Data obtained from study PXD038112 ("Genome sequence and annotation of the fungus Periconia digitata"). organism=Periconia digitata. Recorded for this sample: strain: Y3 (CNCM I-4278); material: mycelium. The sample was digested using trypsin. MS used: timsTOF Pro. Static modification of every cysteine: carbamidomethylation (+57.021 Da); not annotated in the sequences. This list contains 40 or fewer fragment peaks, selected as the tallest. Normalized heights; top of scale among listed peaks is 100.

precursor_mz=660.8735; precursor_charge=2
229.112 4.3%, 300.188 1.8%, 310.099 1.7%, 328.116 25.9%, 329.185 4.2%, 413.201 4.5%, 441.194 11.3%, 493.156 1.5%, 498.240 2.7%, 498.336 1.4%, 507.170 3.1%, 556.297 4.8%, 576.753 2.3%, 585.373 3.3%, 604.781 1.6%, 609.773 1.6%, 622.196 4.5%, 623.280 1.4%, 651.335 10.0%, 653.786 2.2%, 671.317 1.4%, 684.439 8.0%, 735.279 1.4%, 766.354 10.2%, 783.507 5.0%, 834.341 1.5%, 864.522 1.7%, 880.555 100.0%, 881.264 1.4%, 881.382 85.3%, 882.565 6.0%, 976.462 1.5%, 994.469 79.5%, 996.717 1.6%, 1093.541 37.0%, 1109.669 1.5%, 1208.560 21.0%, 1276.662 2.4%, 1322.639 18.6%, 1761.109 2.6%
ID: DPDIPVVSPLLR - 0.99
Modified residues: none
Chemical formula: C60H101N15O18
Theoretical neutral mass: 1319.7449 Da
Precursor error: -9.4 ppm
Intensity explained: 33%
Organism: Periconia digitata
Measured neutral mass: 1319.732 Da
Peak assignments: 310.099: b3-18, 328.116: b3, 413.201: a4, 441.194: b4, 498.336: y4, 585.373: y5, 684.439: y6, 783.507: y7, 880.555: y8